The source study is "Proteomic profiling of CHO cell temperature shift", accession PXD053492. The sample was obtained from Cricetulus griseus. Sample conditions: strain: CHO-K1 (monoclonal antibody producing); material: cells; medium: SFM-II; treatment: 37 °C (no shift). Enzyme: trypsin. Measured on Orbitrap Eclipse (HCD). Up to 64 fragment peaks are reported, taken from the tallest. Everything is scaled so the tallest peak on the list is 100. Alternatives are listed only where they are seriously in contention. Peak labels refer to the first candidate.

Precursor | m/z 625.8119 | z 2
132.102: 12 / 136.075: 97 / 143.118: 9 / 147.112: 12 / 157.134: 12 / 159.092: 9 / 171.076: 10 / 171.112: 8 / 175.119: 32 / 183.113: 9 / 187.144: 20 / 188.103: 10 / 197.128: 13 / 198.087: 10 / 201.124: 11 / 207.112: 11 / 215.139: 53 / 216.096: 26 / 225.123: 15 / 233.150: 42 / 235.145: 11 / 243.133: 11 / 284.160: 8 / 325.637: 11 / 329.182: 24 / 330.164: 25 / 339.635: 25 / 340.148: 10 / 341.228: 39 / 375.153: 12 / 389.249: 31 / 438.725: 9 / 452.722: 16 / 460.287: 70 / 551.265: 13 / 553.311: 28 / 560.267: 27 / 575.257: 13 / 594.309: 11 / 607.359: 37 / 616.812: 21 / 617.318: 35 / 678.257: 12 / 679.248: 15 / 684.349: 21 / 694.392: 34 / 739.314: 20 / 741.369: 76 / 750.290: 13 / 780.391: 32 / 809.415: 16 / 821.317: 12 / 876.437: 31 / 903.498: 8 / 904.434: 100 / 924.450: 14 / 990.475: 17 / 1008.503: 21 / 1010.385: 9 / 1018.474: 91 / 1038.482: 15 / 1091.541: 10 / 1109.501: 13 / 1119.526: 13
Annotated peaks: 132.102 is y1 | 233.150 is y2 | 341.228 is b3 | 553.311 is b5 | 684.349 is b6 | 741.369 is b7 | 904.434 is b8 | 452.722 is b8²⁺ | 1018.474 is b9 | 1119.526 is b10 | 560.267 is b10²⁺ | 215.139 is y2-H2O | 329.182 is y3-H2O | 330.164 is y3-NH3 | 551.265 is b10-H2O²⁺ | 157.134 is a2 | 876.437 is a8 | 616.812 is parent-H2O²⁺ | 188.103 is int NT-CO | 198.087 is int NT-H2O | 216.096 is int NT | 678.257 is int PDMGYN | 136.075 is Y immonium
Likeliest peptide: ALRPDMGYNTL 0.99
Modifications: none
Formula: C54H87N15O17S
Precursor error: -2.6 ppm
Bonds covered: 7 of 10
Taxon: Cricetulus griseus
Precursor neutral mass: 1249.609 Da
Termini: one end was not made by the enzyme
Order not fixed by the main ion series: A1-R3, P4-D5